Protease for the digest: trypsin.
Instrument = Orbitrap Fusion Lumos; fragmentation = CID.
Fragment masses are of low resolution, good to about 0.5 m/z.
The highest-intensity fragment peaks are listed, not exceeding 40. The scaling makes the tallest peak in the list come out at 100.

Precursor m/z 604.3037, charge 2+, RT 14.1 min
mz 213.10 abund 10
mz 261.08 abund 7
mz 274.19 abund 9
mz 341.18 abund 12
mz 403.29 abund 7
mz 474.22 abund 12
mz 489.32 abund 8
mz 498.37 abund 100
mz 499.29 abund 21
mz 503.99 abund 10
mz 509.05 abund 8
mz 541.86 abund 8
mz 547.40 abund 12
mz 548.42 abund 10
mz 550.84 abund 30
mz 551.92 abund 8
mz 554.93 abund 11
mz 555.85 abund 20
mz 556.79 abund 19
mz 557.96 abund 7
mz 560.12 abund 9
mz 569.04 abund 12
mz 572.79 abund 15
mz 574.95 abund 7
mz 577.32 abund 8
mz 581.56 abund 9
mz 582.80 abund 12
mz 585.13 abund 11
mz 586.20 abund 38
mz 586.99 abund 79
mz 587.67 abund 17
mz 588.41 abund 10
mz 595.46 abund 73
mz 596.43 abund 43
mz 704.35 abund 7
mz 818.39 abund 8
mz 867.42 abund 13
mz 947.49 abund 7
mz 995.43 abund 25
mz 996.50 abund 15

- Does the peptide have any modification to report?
  Modified: yes (dioxidation on M4).

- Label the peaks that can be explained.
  [(213.10, "b2"), (274.19, "y2"), (341.18, "b3"), (403.29, "y3"), (474.22, "y4"), (489.32, "y8-H2O++"), (498.37, "y8++"), (586.20, "y5-NH3"), (595.46, "prec-H2O++"), (704.35, "y6"), (867.42, "y7"), (995.43, "y8"), (996.50, "y8 iso1")]

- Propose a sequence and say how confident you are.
  IVQM(diox)TEAEVR - good, 90%

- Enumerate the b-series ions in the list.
  b2 and b3.

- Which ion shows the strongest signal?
  m/z 498.37 is y8++: the last 8 residues (QMTEAEVR), charge 2+.

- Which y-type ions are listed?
  y2, y3, y4, y6, y7 and y8.

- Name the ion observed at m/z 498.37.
  Identity of m/z 498.37: y8++ - the last 8 residues (QMTEAEVR), charge 2+.